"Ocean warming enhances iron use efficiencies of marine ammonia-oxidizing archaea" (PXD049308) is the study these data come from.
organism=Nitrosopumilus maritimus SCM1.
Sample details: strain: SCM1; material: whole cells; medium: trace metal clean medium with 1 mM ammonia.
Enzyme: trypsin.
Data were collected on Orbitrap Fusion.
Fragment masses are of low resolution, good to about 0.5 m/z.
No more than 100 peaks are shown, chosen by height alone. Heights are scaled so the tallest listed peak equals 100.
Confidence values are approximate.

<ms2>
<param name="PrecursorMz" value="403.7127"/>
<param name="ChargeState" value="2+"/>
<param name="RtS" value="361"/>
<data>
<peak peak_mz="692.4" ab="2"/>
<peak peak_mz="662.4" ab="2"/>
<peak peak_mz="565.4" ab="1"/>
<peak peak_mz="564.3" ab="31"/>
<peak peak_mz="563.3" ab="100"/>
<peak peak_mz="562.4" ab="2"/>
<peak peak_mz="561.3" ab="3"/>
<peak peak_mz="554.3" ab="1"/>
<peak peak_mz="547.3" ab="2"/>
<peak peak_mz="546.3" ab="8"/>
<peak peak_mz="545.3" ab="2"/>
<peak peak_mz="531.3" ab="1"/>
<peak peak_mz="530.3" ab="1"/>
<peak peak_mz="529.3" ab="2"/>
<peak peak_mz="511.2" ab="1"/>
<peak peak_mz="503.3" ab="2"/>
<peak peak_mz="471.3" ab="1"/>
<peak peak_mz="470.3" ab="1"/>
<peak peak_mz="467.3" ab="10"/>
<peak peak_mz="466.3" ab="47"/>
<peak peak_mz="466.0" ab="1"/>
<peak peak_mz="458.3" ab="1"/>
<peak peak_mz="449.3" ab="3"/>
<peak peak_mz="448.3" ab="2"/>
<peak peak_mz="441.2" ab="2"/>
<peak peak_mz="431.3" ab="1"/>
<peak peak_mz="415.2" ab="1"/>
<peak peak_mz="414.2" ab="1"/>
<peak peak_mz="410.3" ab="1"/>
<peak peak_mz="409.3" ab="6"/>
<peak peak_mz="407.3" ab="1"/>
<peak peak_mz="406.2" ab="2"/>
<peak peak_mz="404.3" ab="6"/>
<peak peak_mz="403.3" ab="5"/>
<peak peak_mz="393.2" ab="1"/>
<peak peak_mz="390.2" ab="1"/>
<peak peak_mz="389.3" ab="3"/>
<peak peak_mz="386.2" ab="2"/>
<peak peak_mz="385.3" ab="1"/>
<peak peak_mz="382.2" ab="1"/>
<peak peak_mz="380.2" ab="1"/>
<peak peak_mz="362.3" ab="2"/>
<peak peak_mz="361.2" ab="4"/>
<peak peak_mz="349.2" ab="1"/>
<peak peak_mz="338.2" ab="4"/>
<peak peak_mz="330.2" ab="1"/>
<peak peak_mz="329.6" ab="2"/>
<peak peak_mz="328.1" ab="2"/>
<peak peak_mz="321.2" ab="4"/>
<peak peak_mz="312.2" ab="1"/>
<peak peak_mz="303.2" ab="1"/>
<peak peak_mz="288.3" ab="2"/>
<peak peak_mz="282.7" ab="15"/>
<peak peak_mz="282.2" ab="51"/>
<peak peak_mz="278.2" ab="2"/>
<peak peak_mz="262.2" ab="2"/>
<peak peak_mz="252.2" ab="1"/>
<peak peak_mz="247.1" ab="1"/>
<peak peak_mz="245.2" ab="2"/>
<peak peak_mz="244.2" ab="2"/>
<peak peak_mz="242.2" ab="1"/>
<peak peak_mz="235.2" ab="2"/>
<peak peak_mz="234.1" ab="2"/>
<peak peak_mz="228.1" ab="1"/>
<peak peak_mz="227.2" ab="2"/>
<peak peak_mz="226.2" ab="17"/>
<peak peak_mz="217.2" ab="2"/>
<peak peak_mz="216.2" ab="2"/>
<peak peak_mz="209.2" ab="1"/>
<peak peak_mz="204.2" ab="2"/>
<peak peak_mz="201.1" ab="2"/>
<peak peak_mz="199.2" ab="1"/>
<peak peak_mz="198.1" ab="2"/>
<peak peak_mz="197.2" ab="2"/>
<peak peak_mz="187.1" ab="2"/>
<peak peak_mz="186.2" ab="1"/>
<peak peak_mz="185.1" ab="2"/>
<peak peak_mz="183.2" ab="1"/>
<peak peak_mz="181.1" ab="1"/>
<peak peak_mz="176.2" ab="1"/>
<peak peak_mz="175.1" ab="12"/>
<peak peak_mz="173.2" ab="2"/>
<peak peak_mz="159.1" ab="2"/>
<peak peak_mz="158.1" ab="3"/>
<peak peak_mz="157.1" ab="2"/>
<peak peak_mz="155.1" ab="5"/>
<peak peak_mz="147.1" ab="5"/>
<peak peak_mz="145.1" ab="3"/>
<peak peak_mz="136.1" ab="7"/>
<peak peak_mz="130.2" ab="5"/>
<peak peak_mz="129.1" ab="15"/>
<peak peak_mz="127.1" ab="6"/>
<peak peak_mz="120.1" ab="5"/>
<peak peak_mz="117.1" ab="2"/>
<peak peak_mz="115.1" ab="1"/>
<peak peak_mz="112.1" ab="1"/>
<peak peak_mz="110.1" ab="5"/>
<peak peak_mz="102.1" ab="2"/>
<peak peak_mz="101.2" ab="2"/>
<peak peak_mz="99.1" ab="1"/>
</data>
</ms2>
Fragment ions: 127.1 b2-H2O, 136.1 imm(Y), 145.1 b2, 158.1 y1-NH3, 175.1 y1, 226.2 b3-H2O, 282.2 y5++, 321.2 y2-NH3, 338.2 y2, 409.3 y3, 410.3 y3 13C, 448.3 y4-H2O, 449.3 y4-NH3, 466.3 y4, 467.3 y4 13C, 546.3 y5-NH3, 547.3 y5-NH3 13C, 563.3 y5, 564.3 y5 13C
Potential peptides:
- GSVPGAYR (confidence 0.99)
PTMs: none
Chemical formula: C35H55N11O11
Precursor error: +3.2 ppm
Backbone bonds with an ion: 6 of 7
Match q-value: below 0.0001
Precursor neutral mass: 805.411 Da
Residues the ladder does not order: G1-S2